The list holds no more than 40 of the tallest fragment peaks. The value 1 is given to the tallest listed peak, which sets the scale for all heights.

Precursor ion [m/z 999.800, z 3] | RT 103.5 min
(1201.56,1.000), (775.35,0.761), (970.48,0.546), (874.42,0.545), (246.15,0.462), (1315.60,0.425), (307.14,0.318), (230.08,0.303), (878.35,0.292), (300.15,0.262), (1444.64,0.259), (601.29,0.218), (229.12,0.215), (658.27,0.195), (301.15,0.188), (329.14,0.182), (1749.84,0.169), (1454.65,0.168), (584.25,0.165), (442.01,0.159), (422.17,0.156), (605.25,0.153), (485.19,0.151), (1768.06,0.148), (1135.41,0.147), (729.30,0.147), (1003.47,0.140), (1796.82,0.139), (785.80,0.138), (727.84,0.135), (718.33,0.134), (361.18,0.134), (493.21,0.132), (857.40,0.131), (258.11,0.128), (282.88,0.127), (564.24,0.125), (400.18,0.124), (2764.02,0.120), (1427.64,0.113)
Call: DGGVAEEAKLPEEEVENPTEVGLEDDAR
Match probability: 99%
Chemical formula: C124H197N33O53 | Theoretical neutral mass: 2996.3734 Da | Share of listed intensity explained: 77% | Bonds covered: 18 of 27 | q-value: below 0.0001 | Taxon: Sparus aurata | Neutral mass: 2996.378 Da | Stretches of unproven order: D1-G3, P11-E14, P18-T19, E24-D25, A27-R28
Matched peaks:
229.12 internal EV
230.08 b3
246.15 y2
300.15 internal VAE
301.15 a4
329.14 b4
361.18 y3
400.18 b5
485.19 internal PEEE
584.25 internal PEEEV
601.29 y11^2
605.25 y5
658.27 b7
718.33 y6
727.84 b14^2
729.30 b8
775.35 y7
857.40 b9
874.42 y8
970.48 b10
1003.47 y9
1201.56 y11
1315.60 y12
1427.64 y13-17
1444.64 y13
1454.65 b14
1796.82 b17

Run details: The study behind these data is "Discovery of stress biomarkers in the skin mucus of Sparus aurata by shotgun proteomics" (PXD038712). Material from Sparus aurata was analysed. Recorded for this sample: material: skin mucus; treatment: hypoxia. Digest: trypsin. Data acquired on Q Exactive.